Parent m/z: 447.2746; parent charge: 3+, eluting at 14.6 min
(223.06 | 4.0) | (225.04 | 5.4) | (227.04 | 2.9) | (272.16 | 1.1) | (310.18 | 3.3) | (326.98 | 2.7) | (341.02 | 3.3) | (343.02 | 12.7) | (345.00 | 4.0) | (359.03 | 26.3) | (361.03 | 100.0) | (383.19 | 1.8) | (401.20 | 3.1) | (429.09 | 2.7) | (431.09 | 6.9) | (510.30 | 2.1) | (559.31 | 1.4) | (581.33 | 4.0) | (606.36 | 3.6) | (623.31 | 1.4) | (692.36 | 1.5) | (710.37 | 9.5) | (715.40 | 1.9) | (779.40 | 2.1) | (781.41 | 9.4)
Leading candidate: KPNLRPISKSK(lac)
Match probability: 20%
Also possible: K(lac)PNLRPISKSK (10%); KPNLRPISK(lac)SK (10%)
Identified fragments for the first candidate: 606.36 y10++

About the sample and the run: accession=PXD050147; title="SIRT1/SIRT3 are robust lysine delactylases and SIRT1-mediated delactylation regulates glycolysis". The specimen is from Homo sapiens. Sample conditions: strain: HepG2; material: cells; health: hepatoblastoma; genotype: SIRT1 knockout; extract: lysine lactylation peptide enrichment (pan anti-Kla). Proteins were cut into peptides with trypsin. Instrument and fragmentation method: Q Exactive HF, HCD.